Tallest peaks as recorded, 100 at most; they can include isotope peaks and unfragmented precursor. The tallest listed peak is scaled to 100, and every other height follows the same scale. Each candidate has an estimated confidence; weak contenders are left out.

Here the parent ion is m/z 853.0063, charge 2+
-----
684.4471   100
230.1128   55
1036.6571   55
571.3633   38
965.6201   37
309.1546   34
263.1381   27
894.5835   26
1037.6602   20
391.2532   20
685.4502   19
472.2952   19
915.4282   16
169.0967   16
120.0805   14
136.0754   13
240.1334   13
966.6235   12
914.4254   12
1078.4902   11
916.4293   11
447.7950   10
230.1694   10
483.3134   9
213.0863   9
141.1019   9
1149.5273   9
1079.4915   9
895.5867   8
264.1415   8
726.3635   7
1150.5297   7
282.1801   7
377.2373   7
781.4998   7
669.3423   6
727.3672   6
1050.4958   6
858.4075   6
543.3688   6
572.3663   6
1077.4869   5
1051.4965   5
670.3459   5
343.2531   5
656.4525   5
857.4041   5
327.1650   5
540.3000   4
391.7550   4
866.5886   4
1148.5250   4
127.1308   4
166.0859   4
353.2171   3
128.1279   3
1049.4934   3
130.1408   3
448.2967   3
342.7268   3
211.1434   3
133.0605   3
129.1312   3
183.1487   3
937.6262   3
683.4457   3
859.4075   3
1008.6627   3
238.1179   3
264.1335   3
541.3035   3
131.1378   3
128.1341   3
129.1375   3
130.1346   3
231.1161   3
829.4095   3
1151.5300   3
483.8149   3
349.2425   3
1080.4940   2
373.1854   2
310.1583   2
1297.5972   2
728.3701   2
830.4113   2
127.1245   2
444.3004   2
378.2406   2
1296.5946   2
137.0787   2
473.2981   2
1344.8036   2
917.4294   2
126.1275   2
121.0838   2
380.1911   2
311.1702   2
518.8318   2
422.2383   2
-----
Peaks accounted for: b4 684.4471, y2 230.1128, b8 1036.6571, b3 571.3633, b7 965.6201, b6 894.5835, b8+i 1037.6602, b4+i 685.4502, b2 472.2952, internal-AP 169.0967, internal-AAP 240.1334, b7+i 966.6235, tag ion 230.1694, y2-17 213.0863, internal-AP-28 141.1019, b6+i 895.5867, internal-PLA 282.1801, b5 781.4998, a3 543.3688, b3+i 572.3663, b1 343.2531, a4 656.4525, internal-PAAS 327.1650, a6 866.5886, reporter 127.1308, internal-PLAA 353.2171, reporter 128.1279, reporter 130.1408, internal-LP 211.1434, y1 133.0605, reporter 129.1312, internal-LP-28 183.1487, a7 937.6262, a8 1008.6627, reporter 131.1378, reporter 128.1341, reporter 129.1375, reporter 130.1346, y2+i 231.1161, reporter 127.1245, a2 444.3004, b2+i 473.2981, b12-18 1344.8036, reporter 126.1275, internal-AAPA 311.1702
Candidate peptides:
- [TMT6plex]-LEVLPLAAPAASIPN (almost certain, 99%)
Mods: a TMT 6/10/11-plex tag on the N-terminus
Formula: C76[13C]4H134N17[15N]O22
Theoretical neutral mass: 1704.0025 Da
Intensity explained: 61%
Backbone bonds with an ion: 10 of 14
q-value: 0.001
Protein match: GM02445p (Dmel\CG11679, Q9VXQ8)
Position in protein: 406-420
Organism: Drosophila melanogaster

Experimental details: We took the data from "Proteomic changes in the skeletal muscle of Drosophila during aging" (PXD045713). The material is from Drosophila melanogaster. The sample: run type: fraction series; strain: w1118; material: thorax (skeletal muscle), male; mixed conditions: age 1 week and 8 weeks; fraction: 4. Proteins were subjected to digestion with trypsin. MS instrument: Orbitrap Fusion | fragmentation: HCD.